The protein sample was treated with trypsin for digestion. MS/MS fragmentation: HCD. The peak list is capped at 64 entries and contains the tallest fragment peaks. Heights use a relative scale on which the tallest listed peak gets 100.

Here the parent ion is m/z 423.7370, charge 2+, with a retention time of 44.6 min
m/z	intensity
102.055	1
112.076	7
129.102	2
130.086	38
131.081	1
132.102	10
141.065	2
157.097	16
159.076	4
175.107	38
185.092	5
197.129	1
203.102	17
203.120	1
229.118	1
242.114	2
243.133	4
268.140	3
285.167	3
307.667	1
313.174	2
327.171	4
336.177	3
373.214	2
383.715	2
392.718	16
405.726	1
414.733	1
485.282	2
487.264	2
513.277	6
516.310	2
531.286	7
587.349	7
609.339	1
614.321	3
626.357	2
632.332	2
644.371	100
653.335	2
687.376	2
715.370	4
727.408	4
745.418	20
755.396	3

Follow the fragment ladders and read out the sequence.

The precursor m/z of 423.7370 at charge 2+ translates to a neutral mass of 845.459 Da.

y series, read from the C-terminus, beginning at water plus a proton (19.018):
y1 132.102: +113.084 = L/I
y ion 516.310: +384.208 = residues left unassigned
y ion 587.349: +71.039 = A
y ion 644.371: +57.022 = G
y ion 745.418: +101.047 = T
The gap from the last y ion to the whole peptide (MH+) is 101.05, which corresponds to T

b ladder as read from the N-terminus, with a proton (1.007) as the base:
b2 203.102: +202.095 = a gap, perhaps A + M, or T + T
b ion 487.264: +284.162 = a gap, perhaps Q + R
b ion 715.370: +228.106 = a gap, perhaps D + L/I, or E + V, or M + P
From the final b ion to the full peptide (MH+, water subtracted): 113.09 = L/I

Across the two ladders, b 487.264 to the complement of y 516.310: 156.10 = R

Putting the steps together: TTGAR<228.106>L. This is not a full sequence. L = Leu or Ile.

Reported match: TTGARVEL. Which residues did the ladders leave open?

VE accounts for the 228.106 gap (calc. 228.111).
The peptide's calculated mass is 845.461 Da.

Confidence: 0.99
Annotated peaks:
E immonium: 102.055
int(TG-CO): 131.081
y1: 132.102
int(TG-H2O): 141.065
int(TG): 159.076
a2: 175.107
b2-H2O: 185.092
b2: 203.102
int(VE): 229.118
b3-H2O: 242.114
y2-H2O: 243.133
int(GAR): 285.167
y7²⁺: 373.214
parent-H2O²⁺: 414.733
b5: 487.264
y4: 516.310
y5: 587.349
y6-H2O: 626.357
y6: 644.371
a7: 687.376
b7: 715.370
y7-H2O: 727.408
y7: 745.418